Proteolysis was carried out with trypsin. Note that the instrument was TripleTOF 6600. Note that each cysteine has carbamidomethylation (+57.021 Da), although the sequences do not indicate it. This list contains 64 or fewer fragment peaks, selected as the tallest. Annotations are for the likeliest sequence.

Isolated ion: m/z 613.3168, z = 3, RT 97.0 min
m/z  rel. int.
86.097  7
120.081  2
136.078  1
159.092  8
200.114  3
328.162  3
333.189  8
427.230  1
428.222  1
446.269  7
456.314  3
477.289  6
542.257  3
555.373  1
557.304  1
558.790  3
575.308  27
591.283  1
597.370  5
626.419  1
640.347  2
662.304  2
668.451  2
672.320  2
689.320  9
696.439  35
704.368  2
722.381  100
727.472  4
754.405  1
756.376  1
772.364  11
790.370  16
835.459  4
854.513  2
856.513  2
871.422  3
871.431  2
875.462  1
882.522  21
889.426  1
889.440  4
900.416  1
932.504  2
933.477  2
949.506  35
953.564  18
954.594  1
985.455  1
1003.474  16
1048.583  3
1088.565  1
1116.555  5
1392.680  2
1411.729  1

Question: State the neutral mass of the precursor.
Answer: 1836.929 Da = 3 × (m/z − 1.00728).

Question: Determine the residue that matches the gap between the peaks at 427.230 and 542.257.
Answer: Gap of 115.027 observed, consistent with residue mass 115.027 for aspartate (D).

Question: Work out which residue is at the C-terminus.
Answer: Arginine, written R.

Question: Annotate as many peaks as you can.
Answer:
  86.10 L/I immonium
  120.08 F immonium
  328.16 b3
  333.19 y3
  427.23 b4
  446.27 y4
  542.26 b5
  557.30 y5-H2O
  575.31 y5
  640.35 y11-NH3^2
  689.32 b6
  704.37 y6-H2O
  722.38 y6
  772.36 b7-H2O
  790.37 b7
  835.46 y7
  871.43 b8-H2O
  889.44 b8
  949.51 y8
  985.46 b9-H2O
  1003.47 b9
  1048.58 y9
  1088.57 a10
  1116.56 b10
  1392.68 b12
  1411.73 y12

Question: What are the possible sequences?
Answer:
- AQQVDFTVNIFEIGTR - 99%

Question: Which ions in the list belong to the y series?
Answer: y3, y4, y5, y6, y7, y8, y9 and y12.